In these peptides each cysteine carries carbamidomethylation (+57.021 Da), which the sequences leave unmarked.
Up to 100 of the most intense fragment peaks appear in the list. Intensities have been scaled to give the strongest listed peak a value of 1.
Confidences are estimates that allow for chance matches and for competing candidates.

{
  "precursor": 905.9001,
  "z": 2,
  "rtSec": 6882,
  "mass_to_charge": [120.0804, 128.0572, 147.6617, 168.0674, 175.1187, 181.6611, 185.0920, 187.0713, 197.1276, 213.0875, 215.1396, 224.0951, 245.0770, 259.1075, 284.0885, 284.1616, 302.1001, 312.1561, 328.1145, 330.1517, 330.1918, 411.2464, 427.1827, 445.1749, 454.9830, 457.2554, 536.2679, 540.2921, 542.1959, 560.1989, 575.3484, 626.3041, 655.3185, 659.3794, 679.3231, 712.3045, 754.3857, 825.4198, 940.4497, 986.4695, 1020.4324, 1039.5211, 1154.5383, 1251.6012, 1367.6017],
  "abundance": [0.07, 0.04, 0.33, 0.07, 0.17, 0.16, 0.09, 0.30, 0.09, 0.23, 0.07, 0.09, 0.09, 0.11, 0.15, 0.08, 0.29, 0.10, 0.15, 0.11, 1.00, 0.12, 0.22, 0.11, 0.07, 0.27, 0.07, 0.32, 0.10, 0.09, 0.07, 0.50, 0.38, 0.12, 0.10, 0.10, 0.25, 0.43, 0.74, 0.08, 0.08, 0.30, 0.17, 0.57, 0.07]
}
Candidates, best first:
  [-17.0265]-QFGEDPDVDAVDEHVR (0.99)
Molecular formula: C77H111N21O30; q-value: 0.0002; Source protein: Phospholipid/glycerol acyltransferase domain-containing protein (Rv1428c, O06830); Location: 240-255; Precursor neutral mass: 1809.786 Da
Fragment matches: 120.08 = Imm-F | 175.12 = y1 | 185.09 = internal DP-CO | 187.07 = internal GE | 213.09 = internal DP | 245.08 = internal ED | 259.11 = b2 | 284.09 = internal GED-H2O | 302.10 = internal GED | 312.16 = internal PDV | 328.11 = internal DPD | 411.25 = y3 | 427.18 = internal DPDV | 445.17 = b4 | 540.29 = y4 | 542.20 = b5-H2O | 560.20 = b5 | 626.30 = y11²⁺ | 655.32 = y5 | 754.39 = y6 | 825.42 = y7 | 940.45 = y8 | 1039.52 = y9 | 1154.54 = y10 | 1251.60 = y11

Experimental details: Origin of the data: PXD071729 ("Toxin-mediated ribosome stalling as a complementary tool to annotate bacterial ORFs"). The sample was prepared from Mycobacterium tuberculosis H37Rv. Proteins were proteolysed with trypsin. The experiment used Orbitrap Eclipse as its mass spectrometer.